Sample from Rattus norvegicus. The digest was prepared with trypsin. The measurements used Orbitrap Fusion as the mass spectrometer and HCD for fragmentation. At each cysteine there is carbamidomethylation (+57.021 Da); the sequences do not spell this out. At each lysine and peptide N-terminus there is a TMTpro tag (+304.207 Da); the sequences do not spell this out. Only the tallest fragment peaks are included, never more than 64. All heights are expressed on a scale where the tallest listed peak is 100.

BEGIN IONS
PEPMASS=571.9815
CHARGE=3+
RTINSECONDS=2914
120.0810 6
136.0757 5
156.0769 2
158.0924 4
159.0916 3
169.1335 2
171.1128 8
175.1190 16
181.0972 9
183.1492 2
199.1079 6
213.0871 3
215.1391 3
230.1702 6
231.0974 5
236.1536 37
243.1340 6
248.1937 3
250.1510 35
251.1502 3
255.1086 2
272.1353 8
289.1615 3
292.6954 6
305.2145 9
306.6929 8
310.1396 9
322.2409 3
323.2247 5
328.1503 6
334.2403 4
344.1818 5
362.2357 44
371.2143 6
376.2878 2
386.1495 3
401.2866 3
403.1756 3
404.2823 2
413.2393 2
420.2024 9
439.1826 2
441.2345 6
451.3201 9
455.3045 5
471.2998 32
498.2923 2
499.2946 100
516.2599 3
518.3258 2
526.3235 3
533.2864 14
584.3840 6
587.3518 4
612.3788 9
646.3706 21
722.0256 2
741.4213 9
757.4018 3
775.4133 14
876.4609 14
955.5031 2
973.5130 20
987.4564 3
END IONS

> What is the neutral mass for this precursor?
1712.923 Da, from (m/z − 1.00728) × 3.

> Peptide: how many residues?
Its length is 12 residues.

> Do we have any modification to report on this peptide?
Nope.

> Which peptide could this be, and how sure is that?
1. GHLEPTELLMNR [secure]

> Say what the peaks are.
175.12 is y1 | 289.16 is y2 | 420.20 is y3 | 533.29 is y4 | 646.37 is y5 | 775.41 is y6 | 876.46 is y7 | 973.51 is y8 | 362.24 is b1 | 499.29 is b2 | 250.15 is b2^2 | 612.38 is b3 | 306.69 is b3^2 | 741.42 is b4 | 371.21 is b4^2 | 158.09 is y1-NH3 | 272.14 is y2-NH3 | 403.18 is y3-NH3 | 516.26 is y4-NH3 | 757.40 is y6-H2O | 955.50 is y8-H2O | 334.24 is a1 | 471.30 is a2 | 584.38 is a3 | 171.11 is internal PT-CO | 181.10 is internal PT-H2O | 199.11 is internal PT | 213.09 is internal TE-H2O | 215.14 is internal LE-CO | 231.10 is internal TE | 243.13 is internal LE | 251.15 is internal HL | 310.14 is internal EPT-H2O | 328.15 is internal EPT | 344.18 is internal TEL | 441.23 is internal LEPT | 305.21 is tag ion

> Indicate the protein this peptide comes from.
Zinc finger E-box binding homeobox 2 (Zeb2, A0A8I6GES1), residues 1187 to 1198 (shared; other genes: 1).

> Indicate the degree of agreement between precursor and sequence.
Theoretical m/z = 571.9808, thus error = +1.3 ppm.